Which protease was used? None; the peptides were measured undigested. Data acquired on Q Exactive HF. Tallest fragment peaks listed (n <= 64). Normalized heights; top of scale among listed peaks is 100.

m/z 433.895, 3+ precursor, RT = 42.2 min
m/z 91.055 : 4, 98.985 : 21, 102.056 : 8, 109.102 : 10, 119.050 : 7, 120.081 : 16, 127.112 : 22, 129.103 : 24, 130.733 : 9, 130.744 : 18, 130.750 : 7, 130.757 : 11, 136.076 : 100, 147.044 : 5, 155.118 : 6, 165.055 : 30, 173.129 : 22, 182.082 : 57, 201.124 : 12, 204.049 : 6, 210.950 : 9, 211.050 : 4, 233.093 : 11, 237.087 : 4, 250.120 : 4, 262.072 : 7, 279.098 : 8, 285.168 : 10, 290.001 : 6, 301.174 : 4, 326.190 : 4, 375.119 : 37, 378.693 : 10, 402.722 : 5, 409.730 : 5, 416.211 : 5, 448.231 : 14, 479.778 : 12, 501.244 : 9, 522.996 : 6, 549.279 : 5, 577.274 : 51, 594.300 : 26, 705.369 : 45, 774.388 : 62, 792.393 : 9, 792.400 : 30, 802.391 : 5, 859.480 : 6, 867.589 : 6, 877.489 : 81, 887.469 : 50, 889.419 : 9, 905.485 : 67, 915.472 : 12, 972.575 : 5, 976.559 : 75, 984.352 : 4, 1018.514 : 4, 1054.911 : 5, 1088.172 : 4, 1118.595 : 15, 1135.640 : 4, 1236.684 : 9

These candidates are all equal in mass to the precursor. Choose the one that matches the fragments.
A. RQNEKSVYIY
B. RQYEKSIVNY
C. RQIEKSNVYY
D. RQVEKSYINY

Chosen: B (RQYEKSIVNY).

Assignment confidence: 0.99
Identified fragments:
102.056 imm E
136.076 imm Y
173.129 int SI-CO
182.082 y1
201.124 int SI
279.098 y2-NH3
285.168 b2
448.231 b3
549.279 a4
577.274 b4
705.369 b5
774.388 b6-H2O
792.400 b6
877.489 a7
887.469 b7-H2O
905.485 b7
1118.595 b9